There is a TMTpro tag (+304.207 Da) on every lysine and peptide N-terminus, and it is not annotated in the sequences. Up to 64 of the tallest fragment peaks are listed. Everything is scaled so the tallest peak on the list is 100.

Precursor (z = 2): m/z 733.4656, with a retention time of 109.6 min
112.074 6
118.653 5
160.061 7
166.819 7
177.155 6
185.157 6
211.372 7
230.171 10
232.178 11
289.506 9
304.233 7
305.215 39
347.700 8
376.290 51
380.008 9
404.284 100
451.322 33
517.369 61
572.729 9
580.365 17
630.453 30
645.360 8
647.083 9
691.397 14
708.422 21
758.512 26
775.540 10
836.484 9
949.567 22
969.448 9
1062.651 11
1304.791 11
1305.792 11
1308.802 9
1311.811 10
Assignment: VLLQQEK, 0.99
Share of listed intensity explained: 70%
Cleavages seen: 6 of 6
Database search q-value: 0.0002
From protein: Calcium-independent phospholipase A2-gamma (Pnpla8, Q8K1N1)
Protein positions: 340-346
Residues whose order the peaks leave open: none
Annotated peaks: intact tag at 305.215; a1 at 376.290; b1 at 404.284; y1 at 451.322; b2 at 517.369; y2 at 580.365; b3 at 630.453; y3-17 at 691.397; y3 at 708.422; b4 at 758.512; y4 at 836.484; y5 at 949.567; y6 at 1062.651

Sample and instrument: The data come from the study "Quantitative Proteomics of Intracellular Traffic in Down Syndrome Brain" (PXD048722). Origin (species): Mus musculus. The sample: strain: Ts65Dn x B6C3F1 offspring; material: cerebral cortex synaptic fraction; extract: Triton-insoluble synaptic fraction. Cleaved with trypsin. Note that the instrument was Orbitrap Fusion.